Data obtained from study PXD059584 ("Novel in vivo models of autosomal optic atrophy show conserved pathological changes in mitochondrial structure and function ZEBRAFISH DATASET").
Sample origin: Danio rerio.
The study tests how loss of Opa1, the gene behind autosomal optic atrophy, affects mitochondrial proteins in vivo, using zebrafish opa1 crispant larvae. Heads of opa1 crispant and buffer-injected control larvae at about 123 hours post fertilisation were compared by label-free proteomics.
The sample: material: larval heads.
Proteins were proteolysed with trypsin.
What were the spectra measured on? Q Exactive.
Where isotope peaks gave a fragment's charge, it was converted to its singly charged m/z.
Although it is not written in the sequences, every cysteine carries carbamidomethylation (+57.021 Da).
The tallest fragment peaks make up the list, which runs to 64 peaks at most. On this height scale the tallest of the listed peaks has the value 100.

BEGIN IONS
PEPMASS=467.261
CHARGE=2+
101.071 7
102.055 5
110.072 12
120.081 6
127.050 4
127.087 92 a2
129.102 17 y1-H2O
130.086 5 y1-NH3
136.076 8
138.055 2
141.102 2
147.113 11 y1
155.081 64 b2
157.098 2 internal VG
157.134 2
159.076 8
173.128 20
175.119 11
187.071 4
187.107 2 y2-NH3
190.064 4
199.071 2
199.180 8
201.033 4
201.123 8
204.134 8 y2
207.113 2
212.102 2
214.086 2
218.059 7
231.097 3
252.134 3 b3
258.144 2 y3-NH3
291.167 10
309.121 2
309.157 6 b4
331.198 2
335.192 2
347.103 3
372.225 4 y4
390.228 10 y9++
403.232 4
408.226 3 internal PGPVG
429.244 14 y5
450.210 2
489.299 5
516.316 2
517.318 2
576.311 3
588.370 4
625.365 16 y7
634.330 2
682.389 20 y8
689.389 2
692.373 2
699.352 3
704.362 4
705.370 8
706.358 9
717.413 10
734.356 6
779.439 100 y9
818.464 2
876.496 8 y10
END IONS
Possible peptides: {"GPPGPVGPAGK": 0.99}
Modified residues: none; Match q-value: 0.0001; Protein's organism: Danio rerio; Neutral mass: 932.507 Da; Order taken from the database: P5-V6, P8-A9